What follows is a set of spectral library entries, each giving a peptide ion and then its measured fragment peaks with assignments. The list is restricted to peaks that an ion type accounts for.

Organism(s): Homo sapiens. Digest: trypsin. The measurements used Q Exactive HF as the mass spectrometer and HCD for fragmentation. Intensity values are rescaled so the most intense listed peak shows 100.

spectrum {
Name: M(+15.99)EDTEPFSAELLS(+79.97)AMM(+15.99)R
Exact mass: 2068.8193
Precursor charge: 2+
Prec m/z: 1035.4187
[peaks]
175.119[6%] [y(1)+]
249.091[7%] [a(2)+]
259.075[11%] [b(2)-H2O+]
277.086[33%] [b(2)+]
322.155[9%] [y(2)+]
328.114[11%] [b(3)-CH4SO+]
332.161[6%] [int. PFS]
389.197[5%] [y(3)-CH4SO+]
392.113[29%] [b(3)+]
453.196[9%] [y(3)+]
475.150[25%] [b(4)-H2O+]
493.160[24%] [b(4)+]
524.233[13%] [y(4)+]
532.240[6%] [int. PFSAE]
558.204[8%] [b(5)-CH4SO+]
593.253[11%] [y(5)-H3PO4+]
594.208[8%] [a(5)+]
604.193[33%] [b(5)-H2O+]
622.203[44%] [b(5)+]
675.832[11%] [y(12)-H3PO4++]
691.230[18%] [y(5)+]
706.338[22%] [y(6)-H3PO4+]
724.820[10%] [y(12)++]
819.421[14%] [y(7)-H3PO4+]
866.325[5%] [b(7)+]
917.399[12%] [y(7)+]
935.351[5%] [b(8)-H2O+]
948.464[10%] [y(8)-H3PO4+]
986.428[8%] [precursor-H3PO4++]
1019.502[10%] [y(9)-H3PO4+]
1106.536[19%] [y(10)-H3PO4+]
1117.475[14%] [y(9)+]
1204.509[15%] [y(10)+]
1350.657[100%] [y(12)-H3PO4+]
1351.572[7%] [y(11)+]
1384.632[18%] [y(12)-CH4SO+]
1448.635[75%] [y(12)+]
1479.693[6%] [y(13)-H3PO4+]
1580.747[7%] [y(14)-H3PO4+]
1678.724[7%] [y(14)+]
}
ID confidence: 0.95

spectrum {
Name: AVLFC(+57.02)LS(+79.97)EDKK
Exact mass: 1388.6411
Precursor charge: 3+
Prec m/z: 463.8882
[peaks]
120.081[49%] [Imm-F]
129.103[13%] [y(1)-H2O+]
130.087[7%] [y(1)-NH3+]
133.043[7%] [Imm-C(cam)]
143.118[100%] [a(2)+]
147.113[11%] [y(1)+]
171.113[32%] [b(2)+]
233.165[48%] [int. LF-CO]
261.160[14%] [int. LF]
275.208[21%] [y(2)+]
308.107[14%] [int. FC(+57.02)]
390.234[6%] [y(3)+]
421.191[9%] [int. LFC(+57.02)]
431.211[10%] [y(7)-H3PO4++]
504.744[25%] [y(8)-H3PO4++]
561.287[20%] [y(9)-H3PO4++]
686.276[6%] [y(5)+]
701.384[36%] [y(6)-H3PO4+]
861.415[44%] [y(7)-H3PO4+]
959.389[6%] [y(7)+]
1008.480[9%] [y(8)-H3PO4+]
}
ID confidence: 0.99

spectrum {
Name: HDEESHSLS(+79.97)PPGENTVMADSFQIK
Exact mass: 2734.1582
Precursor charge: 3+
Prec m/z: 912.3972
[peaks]
110.072[38%] [Imm-H]
120.081[15%] [Imm-F]
129.103[13%] [y(1)-H2O+]
130.087[11%] [y(1)-NH3+]
147.113[13%] [y(1)+]
253.094[19%] [b(2)+]
260.197[13%] [y(2)+]
411.655[9%] [b(7)++]
502.708[28%] [b(9)-H3PO4++]
551.235[11%] [b(10)-H3PO4++]
622.357[19%] [y(5)+]
692.793[20%] [b(13)-H3PO4++]
735.271[13%] [b(6)+]
737.384[14%] [y(6)+]
741.783[12%] [b(13)++]
749.814[12%] [b(14)-H3PO4++]
800.339[12%] [b(15)-H3PO4++]
800.840[13%] [b(15)-H3PO4++ isotope]
808.423[23%] [y(7)+]
817.399[100%] [y(15)++]
822.302[12%] [b(7)+]
840.325[8%] [b(15)-H2O++]
840.823[16%] [b(15)-H2O++ isotope]
849.873[19%] [b(16)-H3PO4++]
879.739[82%] [precursor-H3PO4+++]
898.862[11%] [b(16)++]
906.394[10%] [precursor-H2O+++]
906.725[36%] [precursor-NH3+++]
939.462[55%] [y(8)+]
1004.409[79%] [b(9)-H3PO4+]
1038.530[27%] [y(9)+]
1139.576[10%] [y(10)+]
1253.620[14%] [y(11)+]
1536.736[14%] [y(14)+]
}
ID confidence: 0.98